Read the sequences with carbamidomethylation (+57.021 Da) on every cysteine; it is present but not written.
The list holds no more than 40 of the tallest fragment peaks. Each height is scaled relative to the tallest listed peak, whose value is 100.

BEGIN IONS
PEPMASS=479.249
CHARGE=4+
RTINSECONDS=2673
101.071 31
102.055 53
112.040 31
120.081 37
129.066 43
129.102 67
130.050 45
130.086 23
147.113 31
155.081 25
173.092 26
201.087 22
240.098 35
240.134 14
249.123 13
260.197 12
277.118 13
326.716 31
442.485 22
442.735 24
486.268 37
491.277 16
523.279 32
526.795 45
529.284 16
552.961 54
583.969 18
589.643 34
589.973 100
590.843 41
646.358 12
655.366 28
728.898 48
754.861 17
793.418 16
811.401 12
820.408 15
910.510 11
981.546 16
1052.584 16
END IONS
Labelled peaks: 147.113 -> y1 +K, 260.197 -> y2 +L, 326.716 -> y5²⁺ +VRH, 910.510 -> y7 +EE, 981.546 -> y8 +A, 491.277 -> y8²⁺, 1052.584 -> y9 +A, 526.795 -> y9²⁺, 590.843 -> y10²⁺ +K, 655.366 -> y11²⁺ +E, 728.898 -> y12²⁺ +F, 486.268 -> y12³⁺, 793.418 -> y13²⁺ +E, 529.284 -> y13³⁺, 552.961 -> y14³⁺ +A, 130.050 -> b1 +[Acetyl]-S, 129.102 -> y1-H2O, 130.086 -> y1-NH3, 646.358 -> y11-H2O²⁺, 240.098 -> b2-H2O, 102.055 -> a1, 173.092 -> internal-AE-CO, 201.087 -> internal-AE, 249.123 -> internal-EF-CO, 277.118 -> internal-EF, 101.071 -> imm. Q, 120.081 -> imm. F
Proposed peptide: [Acetyl]-SQAEFEKAAEEVRHLK
ID confidence: 99%
Formula: C83H132N24O28
Bond coverage: 12 of 15
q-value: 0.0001
From protein: Acyl-CoA-binding protein (DBI, P07108)
Organism: Homo sapiens
Precursor neutral mass: 1912.967 Da
Order not fixed by the main ion series: V12-H14

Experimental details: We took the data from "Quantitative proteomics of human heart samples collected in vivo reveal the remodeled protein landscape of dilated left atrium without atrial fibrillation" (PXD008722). Biological source: Homo sapiens. Recorded for this sample: material: right atrium biopsy; clinical group: mitral valve regurgitation; fraction: 8. enzyme=trypsin. Spectra were recorded on Q Exactive using HCD fragmentation.